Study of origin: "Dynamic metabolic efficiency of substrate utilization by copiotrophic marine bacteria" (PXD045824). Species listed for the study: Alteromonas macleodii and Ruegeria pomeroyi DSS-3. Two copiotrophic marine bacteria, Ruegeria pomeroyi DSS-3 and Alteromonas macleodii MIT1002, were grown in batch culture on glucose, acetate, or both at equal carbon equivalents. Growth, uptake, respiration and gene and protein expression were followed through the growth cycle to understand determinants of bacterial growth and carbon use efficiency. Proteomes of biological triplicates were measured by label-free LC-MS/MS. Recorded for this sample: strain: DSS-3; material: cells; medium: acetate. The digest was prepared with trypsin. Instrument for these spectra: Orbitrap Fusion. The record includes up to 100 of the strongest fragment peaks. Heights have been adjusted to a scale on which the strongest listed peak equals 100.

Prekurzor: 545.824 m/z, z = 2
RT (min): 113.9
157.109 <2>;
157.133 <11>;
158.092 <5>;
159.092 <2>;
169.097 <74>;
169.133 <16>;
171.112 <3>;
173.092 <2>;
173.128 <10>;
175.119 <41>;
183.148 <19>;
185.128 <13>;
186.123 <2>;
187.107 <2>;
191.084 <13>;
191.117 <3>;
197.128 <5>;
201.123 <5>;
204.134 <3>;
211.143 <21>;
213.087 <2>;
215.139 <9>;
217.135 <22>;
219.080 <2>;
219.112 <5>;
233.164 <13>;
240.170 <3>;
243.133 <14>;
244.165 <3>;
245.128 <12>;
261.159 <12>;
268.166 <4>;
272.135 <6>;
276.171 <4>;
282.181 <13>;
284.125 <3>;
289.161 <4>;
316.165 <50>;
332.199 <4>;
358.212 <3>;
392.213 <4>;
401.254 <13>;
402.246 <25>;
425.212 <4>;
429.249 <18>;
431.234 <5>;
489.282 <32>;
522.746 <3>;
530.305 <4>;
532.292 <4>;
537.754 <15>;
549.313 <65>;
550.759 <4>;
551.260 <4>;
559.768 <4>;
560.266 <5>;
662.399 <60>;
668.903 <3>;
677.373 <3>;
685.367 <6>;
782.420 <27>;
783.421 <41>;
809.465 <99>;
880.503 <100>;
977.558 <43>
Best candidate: IPAFLFINR
Assignment confidence: very strong
Not ruled out: none close
Theoretical neutral mass: 1089.6335 Da
Source protein: Elongation factor G (SPO3533, Q5LMN0)
Protein positions: 126-134
Organism: Ruegeria pomeroyi
Neutral mass: 1089.633 Da
Fragment assignments: [(157.11, "y1-18"), (158.09, "y1-17"), (169.10, "int(PA)"), (175.12, "y1"), (183.15, "a2"), (191.12, "int(AF-28)"), (211.14, "b2"), (219.11, "int(AF)"), (233.16, "int(FL-28)"), (261.16, "int(FL)"), (272.14, "y2-17"), (282.18, "b3"), (289.16, "y2"), (316.17, "int(PAF)"), (332.20, "int(AFL)"), (401.25, "a4"), (402.25, "y3"), (429.25, "b4"), (489.28, "y8^2+"), (532.29, "y4-17"), (549.31, "y4"), (662.40, "y5"), (809.47, "y6"), (880.50, "y7"), (977.56, "y8")]